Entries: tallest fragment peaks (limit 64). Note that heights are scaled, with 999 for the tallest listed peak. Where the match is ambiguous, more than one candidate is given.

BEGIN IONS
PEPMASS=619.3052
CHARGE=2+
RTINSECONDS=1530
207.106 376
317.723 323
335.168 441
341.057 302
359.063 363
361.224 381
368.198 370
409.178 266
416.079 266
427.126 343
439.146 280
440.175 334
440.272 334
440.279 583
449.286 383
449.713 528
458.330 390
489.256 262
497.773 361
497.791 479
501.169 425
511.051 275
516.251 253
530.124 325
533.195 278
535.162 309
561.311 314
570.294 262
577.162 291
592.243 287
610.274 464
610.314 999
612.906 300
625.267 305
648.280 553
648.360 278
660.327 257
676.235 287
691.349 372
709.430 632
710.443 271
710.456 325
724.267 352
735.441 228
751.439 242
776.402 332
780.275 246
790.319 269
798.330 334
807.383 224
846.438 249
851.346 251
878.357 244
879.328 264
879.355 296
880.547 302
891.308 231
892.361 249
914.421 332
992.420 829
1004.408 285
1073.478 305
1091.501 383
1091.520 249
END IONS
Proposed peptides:
  Y[Phospho]DGINHVIVK (prob. 0.99)
Mods: phosphorylation on Y1
Molecular formula: C53H85N14O18P
Explained intensity: 26%
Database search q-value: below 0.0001
Neutral mass: 1236.596 Da
Annotation: y4 (458.330), y6 +NH (709.430), y8(2+) +GI (440.272), y9(2+) +D (497.791), b2 +Y[Phospho]D (359.063), b3 +G (416.079), b6 +INH (780.275), b7 +V (879.328), b7(2+) (440.175), b8 +I (992.420), b9 +V (1091.501), b2-H2O (341.057), b9-H2O (1073.478), a7 (851.346), int. HVIV (449.286)

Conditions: Sample species: Homo sapiens. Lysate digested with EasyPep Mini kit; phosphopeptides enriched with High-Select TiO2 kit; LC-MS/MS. Recorded for this sample: strain: HEK293T; material: cell lysate; extract: TiO2 phosphopeptide enrichment. Protease: trypsin.